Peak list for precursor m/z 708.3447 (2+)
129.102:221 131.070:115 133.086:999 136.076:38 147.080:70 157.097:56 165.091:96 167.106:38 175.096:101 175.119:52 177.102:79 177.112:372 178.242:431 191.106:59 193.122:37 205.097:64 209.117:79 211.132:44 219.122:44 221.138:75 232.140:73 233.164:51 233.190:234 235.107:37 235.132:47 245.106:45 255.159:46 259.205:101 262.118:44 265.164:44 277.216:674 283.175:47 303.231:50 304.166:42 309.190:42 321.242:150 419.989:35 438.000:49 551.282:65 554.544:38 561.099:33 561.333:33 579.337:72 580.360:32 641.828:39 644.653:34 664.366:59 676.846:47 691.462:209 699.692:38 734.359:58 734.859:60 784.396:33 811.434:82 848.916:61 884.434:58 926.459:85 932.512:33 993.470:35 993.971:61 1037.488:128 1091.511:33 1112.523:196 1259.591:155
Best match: (carb)-IFGEDFIEQFK
ID confidence: fairly high, 90%
Competing matches: none in contention
Modifications: carbamylation on the N-terminus | Formula: C67H94N14O20 | Theoretical neutral mass: 1414.6769 Da | Precursor mass error: -1.4 ppm | Intensity explained: 16% | Bonds covered: 6 of 10 | Protein: Heat shock 70 kDa protein 12A (HSPA12A, O43301) | Measured neutral mass: 1414.675 Da | Order not fixed by the main ion series: G3-E4, E8-K11
Explained peaks: 129.102 [a1], 157.097 [b1], 304.166 [b2], 551.282 [y4], 664.366 [y5], 811.434 [y6], 926.459 [y7], 1037.488 [y8-H2O], 1112.523 [y9], 1259.591 [y10]

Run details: The sample was obtained from Homo sapiens. Protease for the digest: trypsin. How were the spectra acquired? On Orbitrap Fusion Lumos, using HCD.